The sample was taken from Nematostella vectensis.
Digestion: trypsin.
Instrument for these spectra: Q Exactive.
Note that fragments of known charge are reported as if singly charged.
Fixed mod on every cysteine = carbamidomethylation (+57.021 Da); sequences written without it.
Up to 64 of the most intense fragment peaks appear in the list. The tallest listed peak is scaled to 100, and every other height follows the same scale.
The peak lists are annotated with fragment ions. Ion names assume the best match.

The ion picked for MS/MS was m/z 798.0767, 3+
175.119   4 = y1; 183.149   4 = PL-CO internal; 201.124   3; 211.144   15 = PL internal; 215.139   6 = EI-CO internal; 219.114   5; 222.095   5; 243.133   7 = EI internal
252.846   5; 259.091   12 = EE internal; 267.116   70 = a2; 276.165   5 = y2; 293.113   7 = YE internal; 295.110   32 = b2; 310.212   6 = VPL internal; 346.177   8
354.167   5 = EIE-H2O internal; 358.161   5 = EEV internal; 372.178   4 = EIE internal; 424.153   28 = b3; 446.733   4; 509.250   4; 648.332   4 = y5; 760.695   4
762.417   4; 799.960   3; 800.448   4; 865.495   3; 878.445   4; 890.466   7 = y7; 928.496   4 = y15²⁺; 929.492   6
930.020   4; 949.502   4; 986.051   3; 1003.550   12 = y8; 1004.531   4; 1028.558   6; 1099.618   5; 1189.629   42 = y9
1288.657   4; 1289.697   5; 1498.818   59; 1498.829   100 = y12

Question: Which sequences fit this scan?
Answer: {"MYEIEEVPLVWIELKDETR": 0.99}

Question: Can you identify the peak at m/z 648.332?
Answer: m/z 648.332 is identified as y5, representing the last 5 residues (KDETR), charge 1+.